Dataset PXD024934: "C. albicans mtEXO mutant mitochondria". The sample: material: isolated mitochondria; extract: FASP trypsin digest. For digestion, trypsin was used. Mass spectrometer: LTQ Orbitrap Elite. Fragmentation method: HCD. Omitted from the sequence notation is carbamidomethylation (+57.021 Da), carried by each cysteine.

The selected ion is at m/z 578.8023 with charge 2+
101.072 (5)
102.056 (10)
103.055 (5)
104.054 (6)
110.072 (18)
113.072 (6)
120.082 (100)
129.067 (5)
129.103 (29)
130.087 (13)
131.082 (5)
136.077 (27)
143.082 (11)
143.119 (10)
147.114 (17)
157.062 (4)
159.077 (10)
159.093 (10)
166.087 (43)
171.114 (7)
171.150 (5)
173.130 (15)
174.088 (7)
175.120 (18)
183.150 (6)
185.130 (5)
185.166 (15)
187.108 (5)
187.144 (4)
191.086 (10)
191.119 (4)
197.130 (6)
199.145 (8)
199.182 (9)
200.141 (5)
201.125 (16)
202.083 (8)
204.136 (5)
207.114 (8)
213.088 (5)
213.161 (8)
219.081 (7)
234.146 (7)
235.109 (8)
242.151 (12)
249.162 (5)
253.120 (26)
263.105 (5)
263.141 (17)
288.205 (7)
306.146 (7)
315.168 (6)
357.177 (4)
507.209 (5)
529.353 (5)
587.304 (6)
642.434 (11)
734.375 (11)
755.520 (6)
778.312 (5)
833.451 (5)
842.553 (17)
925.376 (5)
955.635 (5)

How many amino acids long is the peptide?
10 residues in total.

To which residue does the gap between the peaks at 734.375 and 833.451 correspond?
Gap: 99.076 | Match: valine (V) | Residue mass: 99.068

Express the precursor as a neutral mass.
That works out to 1155.590 Da: (m/z − 1.00728) × 2.

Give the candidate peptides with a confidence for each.
KVTEEFVASF - very high, 99%

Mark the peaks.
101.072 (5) [none]
102.056 (10) [imm(E)]
103.055 (5) [none]
104.054 (6) [none]
110.072 (18) [none]
113.072 (6) [none]
120.082 (100) [imm(F)]
129.067 (5) [none]
129.103 (29) [none]
130.087 (13) [none]
131.082 (5) [none]
136.077 (27) [none]
143.082 (11) [none]
143.119 (10) [none]
147.114 (17) [none]
157.062 (4) [none]
159.077 (10) [none]
159.093 (10) [none]
166.087 (43) [y(1)]
171.114 (7) [none]
171.150 (5) [none]
173.130 (15) [none]
174.088 (7) [none]
175.120 (18) [none]
183.150 (6) [none]
185.130 (5) [none]
185.166 (15) [none]
187.108 (5) [none]
187.144 (4) [none]
191.086 (10) [none]
191.119 (4) [none]
197.130 (6) [none]
199.145 (8) [none]
199.182 (9) [none]
200.141 (5) [none]
201.125 (16) [none]
202.083 (8) [none]
204.136 (5) [none]
207.114 (8) [none]
213.088 (5) [none]
213.161 (8) [none]
219.081 (7) [none]
234.146 (7) [none]
235.109 (8) [y(2)-H2O]
242.151 (12) [none]
249.162 (5) [none]
253.120 (26) [y(2)]
263.105 (5) [none]
263.141 (17) [none]
288.205 (7) [none]
306.146 (7) [y(3)-H2O]
315.168 (6) [none]
357.177 (4) [none]
507.209 (5) [int. TEEF]
529.353 (5) [none]
587.304 (6) [b(5)]
642.434 (11) [none]
734.375 (11) [b(6)]
755.520 (6) [none]
778.312 (5) [none]
833.451 (5) [b(7)]
842.553 (17) [none]
925.376 (5) [none]
955.635 (5) [none]
Probably co-isolated: NSLSIIQLIR, charge 2, m/z 578.86; its peaks: 175.120 [y(1)]; 202.083 [b(2)]; 288.205 [y(2)]; 315.168 [b(3)]; 529.353 [y(4)]; 642.434 [y(5)]; 755.520 [y(6)]; 842.553 [y(7)]; 955.635 [y(8)]